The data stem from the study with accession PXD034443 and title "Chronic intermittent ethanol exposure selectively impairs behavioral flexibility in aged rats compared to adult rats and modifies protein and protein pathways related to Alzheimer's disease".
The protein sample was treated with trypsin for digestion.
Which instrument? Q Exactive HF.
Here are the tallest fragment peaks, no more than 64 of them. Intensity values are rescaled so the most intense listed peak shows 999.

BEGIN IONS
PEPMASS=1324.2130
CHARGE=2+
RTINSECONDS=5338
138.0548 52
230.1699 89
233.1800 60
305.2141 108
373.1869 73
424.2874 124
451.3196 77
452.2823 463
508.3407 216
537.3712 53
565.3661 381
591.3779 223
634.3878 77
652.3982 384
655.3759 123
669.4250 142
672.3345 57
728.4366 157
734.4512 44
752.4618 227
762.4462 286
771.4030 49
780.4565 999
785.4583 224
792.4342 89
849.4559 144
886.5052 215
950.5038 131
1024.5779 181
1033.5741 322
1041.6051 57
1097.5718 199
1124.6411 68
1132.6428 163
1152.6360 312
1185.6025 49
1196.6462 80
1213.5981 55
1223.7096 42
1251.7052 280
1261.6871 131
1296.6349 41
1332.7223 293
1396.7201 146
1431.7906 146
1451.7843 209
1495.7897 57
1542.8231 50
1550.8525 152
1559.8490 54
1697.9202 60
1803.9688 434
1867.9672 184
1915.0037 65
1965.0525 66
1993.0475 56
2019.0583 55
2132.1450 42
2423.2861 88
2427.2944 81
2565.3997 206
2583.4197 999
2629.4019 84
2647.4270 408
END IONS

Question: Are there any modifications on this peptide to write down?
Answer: Yes, list a TMTpro tag on the N-terminus, oxidation on M16 and a TMTpro tag on K18.

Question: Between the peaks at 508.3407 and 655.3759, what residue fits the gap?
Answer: A gap of 147.0352 fits methionine (M) with oxidation, residue mass 147.0354.

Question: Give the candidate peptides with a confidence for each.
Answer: (tmtpro)-FLSQPFQVAEVFTGHM(ox)GK(tmtpro), probability 99%

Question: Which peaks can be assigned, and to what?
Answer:
y1+ 451.3196
y2+ 508.3407
y3+ 655.3759
y4+ 792.4342
y5+ 849.4559
y6+ 950.5038
y7+ 1097.5718
y8+ 1196.6462
y10+ 1396.7201
y11+ 1495.7897
y14+ 1867.9672
b1+ 452.2823
b2+ 565.3661
b3+ 652.3982
b4+ 780.4565
b6+ 1024.5779
b7+ 1152.6360
b8+ 1251.7052
b10+ 1451.7843
b11+ 1550.8525
b12+ 1697.9202
b15+ 1993.0475
y3-CH4SO+ 591.3779
y4-CH4SO+ 728.4366
y5-CH4SO+ 785.4583
y6-CH4SO+ 886.5052
y7-CH4SO+ 1033.5741
y8-CH4SO+ 1132.6428
y9-CH4SO+ 1261.6871
y10-CH4SO+ 1332.7223
y11-CH4SO+ 1431.7906
y12-CH4SO+ 1559.8490
y14-CH4SO+ 1803.9688
y16-CH4SO+ 2019.0583
y17-CH4SO+ 2132.1450
b3-H2O+ 634.3878
b4-H2O+ 762.4462
a1+ 424.2874
a2+ 537.3712
a4+ 752.4618
a7+ 1124.6411
a8+ 1223.7096
a15+ 1965.0525
precursor+ 2647.4270
int(QPF) 373.1869
int(PFQVAE) 672.3345
intact tag 305.2141

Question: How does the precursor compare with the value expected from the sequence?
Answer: Theoretical m/z 1324.2135; mass error -0.4 ppm.